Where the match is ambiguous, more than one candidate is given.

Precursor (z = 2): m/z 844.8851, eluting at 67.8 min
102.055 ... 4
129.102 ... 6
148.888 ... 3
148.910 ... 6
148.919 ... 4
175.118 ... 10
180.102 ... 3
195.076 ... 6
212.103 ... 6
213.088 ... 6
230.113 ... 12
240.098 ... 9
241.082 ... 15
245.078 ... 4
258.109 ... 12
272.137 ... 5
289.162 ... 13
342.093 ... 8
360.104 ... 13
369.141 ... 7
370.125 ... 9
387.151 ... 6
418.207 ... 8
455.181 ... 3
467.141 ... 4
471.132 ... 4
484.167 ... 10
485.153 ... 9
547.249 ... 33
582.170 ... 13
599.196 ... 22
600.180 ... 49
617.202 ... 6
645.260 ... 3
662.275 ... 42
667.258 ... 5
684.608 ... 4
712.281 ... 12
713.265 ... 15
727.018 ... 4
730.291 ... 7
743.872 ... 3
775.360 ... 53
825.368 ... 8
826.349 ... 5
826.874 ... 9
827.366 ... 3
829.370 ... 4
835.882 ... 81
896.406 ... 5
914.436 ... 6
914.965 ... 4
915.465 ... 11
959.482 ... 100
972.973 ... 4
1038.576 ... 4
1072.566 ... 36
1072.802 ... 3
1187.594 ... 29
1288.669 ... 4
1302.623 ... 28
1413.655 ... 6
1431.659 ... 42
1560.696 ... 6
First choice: QEEDDLLALDEENR
Estimated confidence: confident
Also possible: none in contention
Modifications: none
Calculated mass: 1687.7537 Da
Error: +1.2 ppm
Explained intensity: 85%
Protein: LITAF domain-containing protein (TGME49_246220, S8EV43)
Location: 284-297
Protein's organism: Toxoplasma gondii
Neutral mass: 1687.756 Da
Residues whose order the peaks leave open: L7-A8
Fragment annotation: 102.055 = E immonium | 175.118 = y1 | 230.113 = a2 | 240.098 = b2-H2O | 241.082 = b2-NH3 | 245.078 = internal ED | 258.109 = b2 | 272.137 = y2-NH3 | 289.162 = y2 | 342.093 = internal EDD-H2O | 360.104 = internal EDD | 369.141 = b3-H2O | 370.125 = b3-NH3 | 387.151 = b3 | 418.207 = y3 | 484.167 = b4-H2O | 485.153 = b4-NH3 | 547.249 = y4 | 599.196 = b5-H2O | 600.180 = b5-NH3 | 617.202 = b5 | 662.275 = y5 | 712.281 = b6-H2O | 713.265 = b6-NH3 | 730.291 = b6 | 775.360 = y6 | 825.368 = b7-H2O | 826.349 = b7-NH3 | 829.370 = y7-NH3 | 835.882 = parent-H2O++ | 896.406 = b8-H2O | 959.482 = y8 | 1072.566 = y9 | 1187.594 = y10 | 1302.623 = y11 | 1413.655 = y12-H2O | 1431.659 = y12 | 1560.696 = y13

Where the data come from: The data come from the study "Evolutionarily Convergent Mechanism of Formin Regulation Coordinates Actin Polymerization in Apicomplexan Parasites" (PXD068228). Sample source (organism): Toxoplasma gondii ME49. Recorded for this sample: strain: ME49; extract: in-gel tryptic digest. The enzyme used for digestion was trypsin. Instrument: Orbitrap Eclipse.